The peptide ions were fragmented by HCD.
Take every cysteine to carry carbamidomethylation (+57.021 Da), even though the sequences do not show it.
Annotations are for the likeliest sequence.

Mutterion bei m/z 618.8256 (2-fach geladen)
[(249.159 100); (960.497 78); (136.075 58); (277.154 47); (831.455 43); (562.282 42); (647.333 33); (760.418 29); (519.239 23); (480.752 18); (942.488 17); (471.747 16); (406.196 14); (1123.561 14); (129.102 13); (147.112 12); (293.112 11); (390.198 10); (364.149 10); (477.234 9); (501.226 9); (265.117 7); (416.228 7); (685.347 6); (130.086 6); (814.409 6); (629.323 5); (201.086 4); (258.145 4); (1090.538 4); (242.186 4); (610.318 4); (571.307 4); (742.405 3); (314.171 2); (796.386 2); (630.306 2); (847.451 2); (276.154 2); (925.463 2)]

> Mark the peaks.
147.112	y1 +K
276.154	y2 +E
390.198	y3 +N
519.239	y4 +E
647.333	y5 +K
760.418	y6 +L
831.455	y7 +A
416.228	y7++
960.497	y8 +E
480.752	y8++
1123.561	y9 +Y
562.282	y9++
277.154	b2 +LY
406.196	b3 +E
477.234	b4 +A
847.451	b7 +LKE
1090.538	b9 +NE
129.102	y1-H2O
130.086	y1-NH3
258.145	y2-H2O
501.226	y4-H2O
629.323	y5-H2O
630.306	y5-NH3
742.405	y6-H2O
942.488	y8-H2O
471.747	y8-H2O++
249.159	a2
610.318	p-NH3++
201.086	internal-EA
242.186	internal-LK
265.117	internal-YE-CO
293.112	internal-YE
314.171	internal-EAL
364.149	internal-YEA
136.075	immonium Y

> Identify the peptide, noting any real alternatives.
LYEALKENEK
Reliability: confident